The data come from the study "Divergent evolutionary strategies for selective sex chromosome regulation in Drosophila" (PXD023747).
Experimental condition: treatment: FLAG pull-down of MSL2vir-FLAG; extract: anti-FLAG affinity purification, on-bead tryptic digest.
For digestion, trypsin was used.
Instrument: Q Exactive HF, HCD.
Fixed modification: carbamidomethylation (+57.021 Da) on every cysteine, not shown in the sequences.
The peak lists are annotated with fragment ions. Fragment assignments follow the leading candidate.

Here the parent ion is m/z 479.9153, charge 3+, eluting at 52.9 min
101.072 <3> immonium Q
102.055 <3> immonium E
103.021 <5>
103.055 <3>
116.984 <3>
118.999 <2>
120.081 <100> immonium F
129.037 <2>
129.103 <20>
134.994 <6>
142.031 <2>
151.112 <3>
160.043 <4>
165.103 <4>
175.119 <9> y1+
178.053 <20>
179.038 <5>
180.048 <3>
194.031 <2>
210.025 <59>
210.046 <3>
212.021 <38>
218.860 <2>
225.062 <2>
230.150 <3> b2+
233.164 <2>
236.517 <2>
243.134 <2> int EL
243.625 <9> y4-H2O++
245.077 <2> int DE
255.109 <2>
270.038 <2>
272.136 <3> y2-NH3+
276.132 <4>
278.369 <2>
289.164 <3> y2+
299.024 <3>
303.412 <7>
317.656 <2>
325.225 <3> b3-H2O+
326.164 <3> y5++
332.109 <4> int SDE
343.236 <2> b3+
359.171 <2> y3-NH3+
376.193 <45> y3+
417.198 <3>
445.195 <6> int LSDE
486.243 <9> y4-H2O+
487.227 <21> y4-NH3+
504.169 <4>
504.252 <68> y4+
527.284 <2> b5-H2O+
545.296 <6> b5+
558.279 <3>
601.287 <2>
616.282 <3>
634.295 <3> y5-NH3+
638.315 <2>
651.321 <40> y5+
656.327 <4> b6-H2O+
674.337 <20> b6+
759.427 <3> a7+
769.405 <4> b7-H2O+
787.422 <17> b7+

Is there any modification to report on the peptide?
No modification to report.

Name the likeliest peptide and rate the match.
TKLSDELFQSNR - 99%

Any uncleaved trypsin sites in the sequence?
Yes; the enzyme missed 1, after K2.

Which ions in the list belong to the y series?
y1, y2, y3, y4 and y5.

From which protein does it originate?
Guanylate kinase-associated protein mars (Dvir\GJ19758, B4MCM0), residues 24 to 35.